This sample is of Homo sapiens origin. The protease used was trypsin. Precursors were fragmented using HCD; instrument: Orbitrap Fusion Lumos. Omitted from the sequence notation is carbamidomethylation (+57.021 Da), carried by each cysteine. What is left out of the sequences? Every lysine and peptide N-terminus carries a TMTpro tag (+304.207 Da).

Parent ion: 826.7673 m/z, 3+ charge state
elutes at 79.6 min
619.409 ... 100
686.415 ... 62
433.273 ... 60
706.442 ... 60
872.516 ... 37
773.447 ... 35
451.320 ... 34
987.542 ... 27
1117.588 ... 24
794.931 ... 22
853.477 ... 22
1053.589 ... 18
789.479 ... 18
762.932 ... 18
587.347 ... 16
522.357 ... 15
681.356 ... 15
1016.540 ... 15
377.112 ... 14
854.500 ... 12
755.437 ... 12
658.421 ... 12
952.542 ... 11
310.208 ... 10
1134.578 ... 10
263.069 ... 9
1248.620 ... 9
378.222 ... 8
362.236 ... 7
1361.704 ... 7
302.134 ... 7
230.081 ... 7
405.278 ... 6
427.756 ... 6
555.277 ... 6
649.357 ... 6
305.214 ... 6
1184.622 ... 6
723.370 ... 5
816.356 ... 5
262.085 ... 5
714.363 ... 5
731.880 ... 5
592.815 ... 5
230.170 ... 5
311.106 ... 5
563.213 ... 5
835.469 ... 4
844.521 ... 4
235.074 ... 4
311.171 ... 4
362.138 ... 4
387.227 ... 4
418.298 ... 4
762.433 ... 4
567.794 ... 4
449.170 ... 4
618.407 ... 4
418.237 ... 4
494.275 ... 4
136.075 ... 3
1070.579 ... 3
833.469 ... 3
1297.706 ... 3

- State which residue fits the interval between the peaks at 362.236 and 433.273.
  The gap comes to 71.037. The residue that fits is alanine (A), residue mass 71.037.

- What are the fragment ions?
  Imm-Y: 136.075
internal M(+15.99)S: 235.074
internal M(+15.99)N: 262.085
internal DM(+15.99): 263.069
internal SVD: 302.134
tag ion: 305.214
y3++: 310.208
internal YM(+15.99): 311.106
internal VDM(+15.99): 362.138
b1: 362.236
internal DM(+15.99)N: 377.112
a2: 405.278
y5-H2O++: 418.237
b2: 433.273
internal SVDM(+15.99): 449.170
y1: 451.320
y2: 522.357
internal PGVSVD: 555.277
b4: 587.347
y3: 619.409
a5: 658.421
b5: 686.415
y4: 706.442
b6-H2O: 755.437
b6: 773.447
y5-CH4SO: 789.479
y5-H2O: 835.469
a7: 844.521
y5: 853.477
b7-H2O: 854.500
b7: 872.516
y6-CH4SO: 952.542
b8: 987.542
y6: 1016.540
y7-CH4SO: 1053.589
b9-CH4SO: 1070.579
y7: 1117.588
b9: 1134.578
b10-CH4SO: 1184.622
b10: 1248.620
b11-CH4SO: 1297.706
b11: 1361.704

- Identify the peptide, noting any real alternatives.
  GAPGVSVDM(+15.99)NITYM(+15.99)SPAK [0.99]

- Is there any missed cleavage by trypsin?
  There are none.

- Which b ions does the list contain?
  b1, b2, b4, b5, b6, b7, b8, b9, b10 and b11.

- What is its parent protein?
  Acyl-coenzyme A thioesterase 13 (ACOT13, Q9NPJ3), residues 78 to 95.